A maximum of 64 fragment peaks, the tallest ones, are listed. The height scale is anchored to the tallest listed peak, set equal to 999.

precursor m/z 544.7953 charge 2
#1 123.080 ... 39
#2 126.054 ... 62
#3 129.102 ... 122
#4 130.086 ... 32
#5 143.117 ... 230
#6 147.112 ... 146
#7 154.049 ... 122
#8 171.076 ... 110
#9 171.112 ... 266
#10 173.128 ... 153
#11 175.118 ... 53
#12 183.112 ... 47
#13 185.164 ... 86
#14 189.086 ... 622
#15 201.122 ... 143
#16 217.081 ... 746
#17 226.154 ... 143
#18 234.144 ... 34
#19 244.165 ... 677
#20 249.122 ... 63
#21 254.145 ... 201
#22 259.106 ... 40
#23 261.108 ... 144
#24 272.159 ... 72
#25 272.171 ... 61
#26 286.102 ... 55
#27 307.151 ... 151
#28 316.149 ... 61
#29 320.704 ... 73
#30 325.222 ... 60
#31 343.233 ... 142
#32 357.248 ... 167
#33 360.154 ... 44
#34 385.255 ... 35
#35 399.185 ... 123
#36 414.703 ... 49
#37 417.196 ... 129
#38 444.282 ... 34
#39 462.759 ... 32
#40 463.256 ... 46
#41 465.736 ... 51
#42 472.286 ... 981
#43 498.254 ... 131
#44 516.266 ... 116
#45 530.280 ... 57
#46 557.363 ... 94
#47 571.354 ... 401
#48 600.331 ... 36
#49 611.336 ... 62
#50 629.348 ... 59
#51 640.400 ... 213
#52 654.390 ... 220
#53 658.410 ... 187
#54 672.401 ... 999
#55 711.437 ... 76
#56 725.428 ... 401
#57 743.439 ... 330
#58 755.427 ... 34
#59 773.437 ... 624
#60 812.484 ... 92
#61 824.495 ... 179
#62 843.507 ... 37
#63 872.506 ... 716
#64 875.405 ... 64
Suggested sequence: SEVDTSIIPK
Probability: 99%
Modified residues: none
Formula: C47H81N11O18
Cleavages seen: 7 of 9
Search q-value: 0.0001
Protein's organism: Arabidopsis thaliana
Observed mass: 1087.576 Da
Identified fragments: 129.102 y1-H2O, 130.086 y1-NH3, 147.112 y1, 189.086 a2, 217.081 b2, 226.154 y2-H2O, 244.165 y2, 316.149 b3, 320.704 y6-H2O++, 357.248 y3, 417.196 int(DTSI), 557.363 y5, 640.400 y6-H2O, 658.410 y6, 755.427 y7-H2O, 773.437 y7, 872.506 y8

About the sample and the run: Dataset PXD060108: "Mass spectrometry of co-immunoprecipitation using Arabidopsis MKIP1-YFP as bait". The material is from Arabidopsis thaliana. Recorded for this sample: strain: Col-0; extract: anti-YFP co-immunoprecipitate. The proteins underwent trypsin digestion. Analysis was carried out on Q Exactive. Peaks come from MaxQuant's processed lists, in which most multiply charged fragments are given as 1+.